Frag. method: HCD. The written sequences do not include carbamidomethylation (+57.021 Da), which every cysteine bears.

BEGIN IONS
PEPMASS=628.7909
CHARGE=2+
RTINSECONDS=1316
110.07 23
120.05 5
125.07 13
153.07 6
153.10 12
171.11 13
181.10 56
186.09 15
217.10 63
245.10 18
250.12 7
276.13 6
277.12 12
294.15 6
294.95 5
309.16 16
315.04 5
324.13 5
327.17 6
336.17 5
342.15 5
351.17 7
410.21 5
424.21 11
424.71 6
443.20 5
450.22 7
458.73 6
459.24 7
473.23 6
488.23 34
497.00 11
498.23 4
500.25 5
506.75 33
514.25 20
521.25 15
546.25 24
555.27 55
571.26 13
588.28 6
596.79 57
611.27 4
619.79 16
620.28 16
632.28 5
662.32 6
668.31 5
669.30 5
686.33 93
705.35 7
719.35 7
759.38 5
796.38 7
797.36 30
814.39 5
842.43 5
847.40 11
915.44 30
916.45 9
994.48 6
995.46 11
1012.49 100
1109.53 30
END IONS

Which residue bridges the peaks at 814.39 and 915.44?
The interval measures 101.05 and matches threonine (T), residue mass 101.05.

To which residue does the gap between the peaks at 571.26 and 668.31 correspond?
The match is proline (P): gap 97.05, residue mass 97.05.

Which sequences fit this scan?
M[Oxidation]PPTQPTHGQF 0.99

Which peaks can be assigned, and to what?
110.07 Imm-H
120.05 a1
181.10 b2-CH4SO
186.09 internal GQ
217.10 a2
245.10 b2
276.13 y2-H2O
277.12 y2-NH3
294.15 y2
309.16 internal PTQ-H2O
324.13 b3-H2O
327.17 internal PTQ
336.17 internal PTH
342.15 b3
351.17 y3
443.20 b4
488.23 y4
498.23 y9-NH3++
506.75 y9++
521.25 internal PTHGQ
546.25 b10++
555.27 y10++
571.26 b5
596.79 precursor-CH4SO++
619.79 precursor-H2O++
620.28 precursor-NH3++
668.31 b6
669.30 y6-NH3
686.33 y6
796.38 y7-H2O
797.36 y7-NH3
814.39 y7
915.44 y8
994.48 y9-H2O
995.46 y9-NH3
1012.49 y9
1109.53 y10

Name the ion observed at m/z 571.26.
The annotation at m/z 571.26 is b5, which stands for the first 5 residues (MPPTQ), charge 1+.